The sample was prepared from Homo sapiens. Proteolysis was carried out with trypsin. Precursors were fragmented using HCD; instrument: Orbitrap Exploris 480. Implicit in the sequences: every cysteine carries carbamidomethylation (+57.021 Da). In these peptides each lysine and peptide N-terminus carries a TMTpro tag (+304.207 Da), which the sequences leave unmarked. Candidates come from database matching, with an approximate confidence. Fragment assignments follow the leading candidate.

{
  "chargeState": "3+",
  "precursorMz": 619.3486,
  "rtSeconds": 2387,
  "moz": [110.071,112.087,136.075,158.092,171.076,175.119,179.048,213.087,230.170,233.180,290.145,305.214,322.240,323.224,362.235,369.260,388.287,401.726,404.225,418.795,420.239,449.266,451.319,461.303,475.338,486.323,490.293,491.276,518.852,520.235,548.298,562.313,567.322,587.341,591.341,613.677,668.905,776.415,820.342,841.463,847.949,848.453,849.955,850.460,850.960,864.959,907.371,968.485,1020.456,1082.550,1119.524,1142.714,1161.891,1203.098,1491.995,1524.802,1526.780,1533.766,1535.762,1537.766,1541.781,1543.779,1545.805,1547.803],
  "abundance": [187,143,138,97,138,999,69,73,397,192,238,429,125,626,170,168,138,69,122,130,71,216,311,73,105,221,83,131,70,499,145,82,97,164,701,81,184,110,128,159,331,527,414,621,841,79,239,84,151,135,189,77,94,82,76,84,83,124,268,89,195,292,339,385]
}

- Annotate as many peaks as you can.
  {"R-NH3 immonium": 112.087, "y1-NH3+": 158.092, "y1+": 175.119, "y2+": 290.145, "cleaved tag": 305.214, "b1++": 369.260, "b2++": 418.795, "b3++": 475.338, "b4++": 518.852, "y4+": 520.235, "prec-NH3+++": 613.677, "b7++": 668.905, "y7+": 820.342, "b10++": 841.463, "y8+": 907.371, "y9+": 1020.456, "y10+": 1119.524}

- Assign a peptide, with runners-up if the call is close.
  KVLSGQDTEDR (prob. 0.99)

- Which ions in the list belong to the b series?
  b1, b2, b3, b4, b7 and b10.

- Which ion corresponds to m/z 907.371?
  The ion y8+ gives the peak at m/z 907.371; it corresponds to the last 8 residues (SGQDTEDR), charge 1+.

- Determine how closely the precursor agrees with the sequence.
  The error is -3.0 ppm, given a calculated m/z of 619.3505.